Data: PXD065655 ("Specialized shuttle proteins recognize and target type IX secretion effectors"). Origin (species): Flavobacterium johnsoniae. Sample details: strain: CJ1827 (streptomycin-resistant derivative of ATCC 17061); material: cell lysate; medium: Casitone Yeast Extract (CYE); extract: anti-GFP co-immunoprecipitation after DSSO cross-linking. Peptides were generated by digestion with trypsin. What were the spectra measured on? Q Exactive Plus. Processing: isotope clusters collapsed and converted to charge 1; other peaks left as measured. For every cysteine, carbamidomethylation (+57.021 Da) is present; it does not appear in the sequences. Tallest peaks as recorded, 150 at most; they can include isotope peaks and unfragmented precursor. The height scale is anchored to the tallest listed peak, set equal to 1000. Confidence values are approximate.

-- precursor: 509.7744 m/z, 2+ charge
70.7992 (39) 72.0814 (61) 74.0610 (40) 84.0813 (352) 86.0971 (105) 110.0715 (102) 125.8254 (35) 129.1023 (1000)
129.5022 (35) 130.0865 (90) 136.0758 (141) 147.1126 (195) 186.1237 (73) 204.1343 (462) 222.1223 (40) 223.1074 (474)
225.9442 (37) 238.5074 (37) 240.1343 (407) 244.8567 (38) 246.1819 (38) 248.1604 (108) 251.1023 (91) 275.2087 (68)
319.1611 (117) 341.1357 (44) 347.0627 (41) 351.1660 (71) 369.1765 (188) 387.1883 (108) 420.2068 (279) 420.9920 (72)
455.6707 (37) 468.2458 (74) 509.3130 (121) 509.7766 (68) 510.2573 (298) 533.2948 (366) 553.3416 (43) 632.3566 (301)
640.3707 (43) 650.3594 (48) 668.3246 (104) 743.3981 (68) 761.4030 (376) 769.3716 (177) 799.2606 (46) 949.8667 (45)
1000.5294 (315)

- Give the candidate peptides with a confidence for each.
  EKEVITDGK
Probability: 0.99

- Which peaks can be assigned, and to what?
  129.1023 (y1-H2O), 204.1343 (y2), 240.1343 (b2-H2O), 761.4030 (y7), 533.2948 (y5), 84.0813 (imm K-NH3), 632.3566 (y6), 420.2068 (y4), 147.1126 (y1), 369.1765 (b3-H2O), 319.1611 (y3), 387.1883 (b3), 86.0971 (imm L/I), 130.0865 (y1-NH3), 468.2458 (b4-H2O), 186.1237 (y2-H2O), 509.7766 (p 2+), 743.3981 (y7-H2O), 72.0814 (imm V), 74.0610 (imm T)